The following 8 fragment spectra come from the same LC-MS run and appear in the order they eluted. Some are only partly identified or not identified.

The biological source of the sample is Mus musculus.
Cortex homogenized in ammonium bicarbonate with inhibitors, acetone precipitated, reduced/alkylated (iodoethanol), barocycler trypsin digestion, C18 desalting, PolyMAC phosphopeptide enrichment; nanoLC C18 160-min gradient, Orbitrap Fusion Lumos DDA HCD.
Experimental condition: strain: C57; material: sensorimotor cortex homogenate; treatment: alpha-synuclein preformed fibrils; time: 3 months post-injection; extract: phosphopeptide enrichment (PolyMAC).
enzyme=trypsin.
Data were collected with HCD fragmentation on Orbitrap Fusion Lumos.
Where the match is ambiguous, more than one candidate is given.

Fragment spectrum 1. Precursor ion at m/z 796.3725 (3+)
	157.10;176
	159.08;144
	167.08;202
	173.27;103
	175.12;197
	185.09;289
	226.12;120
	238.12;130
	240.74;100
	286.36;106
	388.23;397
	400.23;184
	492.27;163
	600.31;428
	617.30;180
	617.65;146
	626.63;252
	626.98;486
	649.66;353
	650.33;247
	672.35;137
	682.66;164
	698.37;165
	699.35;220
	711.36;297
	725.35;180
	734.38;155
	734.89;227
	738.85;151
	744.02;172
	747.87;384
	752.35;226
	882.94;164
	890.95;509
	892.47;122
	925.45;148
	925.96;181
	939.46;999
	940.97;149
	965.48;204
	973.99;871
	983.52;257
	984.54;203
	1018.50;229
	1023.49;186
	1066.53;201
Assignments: y1 +R (175.12), y3 +VN (388.23), y5 +PD (600.31), y9 (983.52), y9++ (492.27), y13++ (734.38), y16++ +PSE (890.95), b2 +AS (159.08), y18-H3PO4++ (973.99), b3-H2O (238.12), y13++ 13C (734.89)
Ranked matches:
- ASPSPS(+79.97)PSEARQEPASKPDVNR	0.90
Chemical formula: C95H156N31O39P; Precursor mass error: +1.8 ppm; Bonds covered: 7 of 21; Source protein: Proline-rich transmembrane protein 2 (Prrt2, E9PUL5); Location: 97-118; Species: Mus musculus; Precursor neutral mass: 2386.096 Da; Order not shown by the fragments: A1-S2, P3-S6, P7-E9, A10-E13, P14-K17, P18-D19, V20-N21

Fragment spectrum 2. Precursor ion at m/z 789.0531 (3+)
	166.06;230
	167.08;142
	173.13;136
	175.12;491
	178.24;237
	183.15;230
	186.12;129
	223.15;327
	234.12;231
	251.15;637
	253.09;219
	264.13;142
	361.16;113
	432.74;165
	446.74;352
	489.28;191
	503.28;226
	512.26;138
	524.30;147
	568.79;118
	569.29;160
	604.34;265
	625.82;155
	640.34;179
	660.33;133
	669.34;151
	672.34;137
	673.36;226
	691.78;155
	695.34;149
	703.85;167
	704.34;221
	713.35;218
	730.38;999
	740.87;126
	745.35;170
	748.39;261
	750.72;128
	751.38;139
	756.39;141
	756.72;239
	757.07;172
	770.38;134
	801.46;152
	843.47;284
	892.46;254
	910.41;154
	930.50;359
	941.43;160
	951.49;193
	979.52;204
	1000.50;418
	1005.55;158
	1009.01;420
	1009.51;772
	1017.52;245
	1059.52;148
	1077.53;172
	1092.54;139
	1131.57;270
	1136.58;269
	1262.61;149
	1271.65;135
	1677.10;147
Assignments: y1 +R (175.12), y6 (604.34), y9 +LGS(+79.97) (941.43), b2 +IH (251.15), b7 (892.46), b7++ (446.74), b8 +L (1005.55), b8++ (503.28), b9 +M (1136.58), b9++ (568.79), b10++ +N (625.82), b11++ +S (669.34), y7-H3PO4 (673.36), y8-H3PO4 (730.38), y9-H3PO4 (843.47), y10-H3PO4 (930.50), y11-H3PO4 (1017.52), y12-H3PO4 (1131.57), y13-H3PO4 (1262.61), y18-H3PO4++ (951.49), y19-H3PO4++ (1009.01), y20-H3PO4++ (1077.53), b11-H2O++ (660.33), b12-H2O++ (703.85), b12-NH3++ (704.34), a2 (223.15), p-H3PO4+++ (756.39), internal-HD (253.09), p-H3PO4+++ 13C (756.72), y19-H3PO4++ 13C (1009.51)
Ranked matches:
- IHDLREQLMNSSLGS(+79.97)GTASLR	0.95
Chemical formula: C94H162N31O36PS; Precursor mass error: +5.0 ppm; Bonds covered: 9 of 20; Source protein: Disks large homolog 4 (Dlg4, Q62108); Location: 404-424; Species: Mus musculus; Precursor neutral mass: 2364.137 Da; Order not shown by the fragments: I1-H2, D3-Q7, L13-S15, G16-L20

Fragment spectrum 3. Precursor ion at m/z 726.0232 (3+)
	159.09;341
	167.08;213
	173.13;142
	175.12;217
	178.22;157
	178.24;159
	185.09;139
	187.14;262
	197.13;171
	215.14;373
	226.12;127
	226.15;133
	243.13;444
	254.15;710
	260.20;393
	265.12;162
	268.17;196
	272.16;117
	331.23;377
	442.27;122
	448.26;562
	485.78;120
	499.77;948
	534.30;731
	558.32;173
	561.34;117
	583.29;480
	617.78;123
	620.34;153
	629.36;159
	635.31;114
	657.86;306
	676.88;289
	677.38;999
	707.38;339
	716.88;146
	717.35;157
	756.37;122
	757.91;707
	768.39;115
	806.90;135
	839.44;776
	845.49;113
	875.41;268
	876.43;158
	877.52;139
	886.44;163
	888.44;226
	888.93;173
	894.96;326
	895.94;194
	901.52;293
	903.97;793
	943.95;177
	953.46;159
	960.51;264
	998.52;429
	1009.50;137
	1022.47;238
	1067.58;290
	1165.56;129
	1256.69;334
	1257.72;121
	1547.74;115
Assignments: y2 +LK (260.20), y3 +A (331.23), y8 (845.49), y13++ (756.37), y14++ +T (806.90), y15++ +Y (888.44), y17++ +IE (1009.50), b3 +GTI (272.16), y12-H3PO4++ (657.86), y13-H3PO4++ (707.38), y14-H3PO4++ (757.91), y15-H3PO4++ (839.44), y16-H3PO4++ (903.97), y16-H2O++ (943.95), y17-H3PO4++ (960.51), b3-H2O (254.15), b8-H2O (875.41), b13-H3PO4++ (717.35), b14-H3PO4 (1547.74)
Ranked matches:
- GTIEYTVES(+79.97)RDSLNSIALK	0.50
- GTIEYTVESRDS(+79.97)LNSIALK	0.35
- GTIEYTVESRDSLNS(+79.97)IALK	0.15
Source protein: Oxidation resistance protein 1 (Oxr1, Q4KMM3); Location: 96-114; Species: Mus musculus; Precursor neutral mass: 2175.048 Da

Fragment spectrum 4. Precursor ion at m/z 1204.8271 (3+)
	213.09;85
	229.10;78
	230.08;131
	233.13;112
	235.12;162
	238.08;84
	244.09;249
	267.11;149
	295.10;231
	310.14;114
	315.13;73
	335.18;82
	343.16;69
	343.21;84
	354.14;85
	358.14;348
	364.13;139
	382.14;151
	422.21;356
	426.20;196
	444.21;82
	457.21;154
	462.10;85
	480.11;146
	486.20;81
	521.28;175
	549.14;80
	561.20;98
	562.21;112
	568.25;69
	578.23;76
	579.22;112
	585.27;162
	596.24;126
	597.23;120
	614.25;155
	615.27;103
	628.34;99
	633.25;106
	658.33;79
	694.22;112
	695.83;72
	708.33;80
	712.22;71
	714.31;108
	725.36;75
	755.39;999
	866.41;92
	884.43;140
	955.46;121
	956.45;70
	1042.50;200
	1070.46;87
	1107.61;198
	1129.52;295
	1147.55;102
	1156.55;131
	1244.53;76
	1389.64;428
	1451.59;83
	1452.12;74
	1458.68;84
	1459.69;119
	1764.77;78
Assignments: y3 +GMK (335.18), y4 +S (422.21), y5 +V (521.28), y6 +H (658.33), y7 +P (755.39), y8 +E (884.43), y9 +A (955.46), y10 +S (1042.50), y11 +S (1129.52), y13 +PY (1389.64), b7 (712.22), y8-H2O (866.41), b5-NH3 (480.11), b7-H3PO4 (614.25), b7-H2O (694.22), b11-H3PO4 (1070.46), internal-QEG (315.13), internal-PME (358.14), internal-PMEV (457.21), internal-QPME (486.20), internal-PMEVQ (585.27), internal-PMEVQE (714.31)
Ranked matches:
- QGS(+79.97)GSSQPMEVQEGYGFGSDDPYSSAEPHVSGMK	0.55
- QGSGS(+79.97)SQPMEVQEGYGFGSDDPYSSAEPHVSGMK	0.30
- QGSGSS(+79.97)QPMEVQEGYGFGSDDPYSSAEPHVSGMK	0.05
Source protein: Transcription intermediary factor 1-beta (Trim28, Q62318); Location: 436-469; Species: Mus musculus; Precursor neutral mass: 3611.459 Da

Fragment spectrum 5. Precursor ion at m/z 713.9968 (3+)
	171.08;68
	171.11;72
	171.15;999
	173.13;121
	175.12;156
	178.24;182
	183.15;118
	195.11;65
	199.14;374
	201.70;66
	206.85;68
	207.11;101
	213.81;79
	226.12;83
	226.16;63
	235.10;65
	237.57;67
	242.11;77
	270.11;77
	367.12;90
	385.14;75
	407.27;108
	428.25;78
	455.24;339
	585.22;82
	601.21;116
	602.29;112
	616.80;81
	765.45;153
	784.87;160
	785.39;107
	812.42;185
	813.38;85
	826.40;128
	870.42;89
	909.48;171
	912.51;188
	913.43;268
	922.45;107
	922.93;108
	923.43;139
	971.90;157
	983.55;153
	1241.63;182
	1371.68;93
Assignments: y3 +FLK (407.27), y6 +TEK (765.45), y7 +F (912.51), y8 +A (983.55), y10 +EE (1241.63), b2 +VV (199.14), y13-H3PO4++ (784.87), y16-H3PO4++ (922.45), a2 (171.15)
Ranked matches:
- VVSSTS(+79.97)EEEEAFTEKFLK	0.75
- VVSS(+79.97)TSEEEEAFTEKFLK	0.05
Precursor neutral mass: 2138.969 Da

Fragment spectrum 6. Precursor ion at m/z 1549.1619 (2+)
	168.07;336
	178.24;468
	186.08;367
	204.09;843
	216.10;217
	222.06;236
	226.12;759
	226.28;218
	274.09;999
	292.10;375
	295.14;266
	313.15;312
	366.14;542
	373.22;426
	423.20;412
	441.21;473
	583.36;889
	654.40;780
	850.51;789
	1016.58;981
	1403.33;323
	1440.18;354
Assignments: y3 +PTR (373.22), y5 +PL (583.36), y6 +A (654.40), y8 +PV (850.51), y10-H3PO4 (1016.58), internal-PQS-H2O (295.14), internal-PQS (313.15), internal-PQSQ (441.21)
Ranked matches:
- EMAPQSQPQEELEMGS(+79.97)MPS(+79.97)PVAPLPTR	0.55
- EMAPQS(+79.97)QPQEELEMGSMPS(+79.97)PVAPLPTR	0.05
Precursor neutral mass: 3096.309 Da

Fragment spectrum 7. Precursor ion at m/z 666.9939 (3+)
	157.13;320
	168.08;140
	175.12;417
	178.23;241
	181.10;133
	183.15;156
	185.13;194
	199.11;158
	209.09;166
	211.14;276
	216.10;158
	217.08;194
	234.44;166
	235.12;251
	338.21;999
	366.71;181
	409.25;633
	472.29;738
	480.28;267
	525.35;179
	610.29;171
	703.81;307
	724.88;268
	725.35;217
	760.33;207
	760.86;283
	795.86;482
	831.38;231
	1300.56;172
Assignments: y1 +R (175.12), y4 +PTV (472.29), y12++ (703.81), y14++ +AL (795.86), y15++ +A (831.38), b3 +(-17.03)-QLL (338.21), b4 +A (409.25), b5 +A (480.28), internal-LA-CO (157.13), internal-PT-H2O (181.10), internal-LA (185.13), internal-PT (199.11), internal-QS (216.10), internal-DT (217.08)
Ranked matches:
- (-17.03)-QLLAALAQSNHDTT(+79.97)PTVR	0.55
- (-17.03)-QLLAALAQSNHDT(+79.97)TPTVR	0.20
- (-17.03)-QLLAALAQS(+79.97)NHDTTPTVR	0.15
Source protein: Pannexin-2 (Panx2, Q6IMP4); Location: 382-399; Species: Mus musculus; Precursor neutral mass: 1997.960 Da

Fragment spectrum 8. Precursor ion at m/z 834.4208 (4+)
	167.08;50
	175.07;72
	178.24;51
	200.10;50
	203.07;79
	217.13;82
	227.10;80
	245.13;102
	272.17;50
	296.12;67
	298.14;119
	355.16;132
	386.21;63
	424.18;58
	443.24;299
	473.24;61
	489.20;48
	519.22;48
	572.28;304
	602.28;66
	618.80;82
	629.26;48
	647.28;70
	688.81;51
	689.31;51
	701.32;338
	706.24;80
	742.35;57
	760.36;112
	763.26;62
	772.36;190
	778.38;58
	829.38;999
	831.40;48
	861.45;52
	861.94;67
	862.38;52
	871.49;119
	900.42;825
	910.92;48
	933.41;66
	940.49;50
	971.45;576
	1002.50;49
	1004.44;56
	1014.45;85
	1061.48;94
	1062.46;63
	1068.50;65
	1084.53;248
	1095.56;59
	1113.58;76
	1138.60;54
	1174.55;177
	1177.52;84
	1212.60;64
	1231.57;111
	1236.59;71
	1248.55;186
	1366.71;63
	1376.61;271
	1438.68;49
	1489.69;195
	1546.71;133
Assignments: y8 (871.49), y11 +PTS(+79.97) (1236.59), y11++ (618.80), y22++ (1212.60), b11 (1113.58), b27++ (1438.68), y11-H3PO4 (1138.60), y16-NH3++ (910.92), b11-H2O (1095.56), b14-H2O (1366.71)
Ranked matches:
- KVAPLATTEDSLASIPFIDEPTS(+79.97)PSIDLQAK	0.45
- KVAPLATTEDSLASIPFIDEPT(+79.97)SPSIDLQAK	0.10
Precursor neutral mass: 3333.654 Da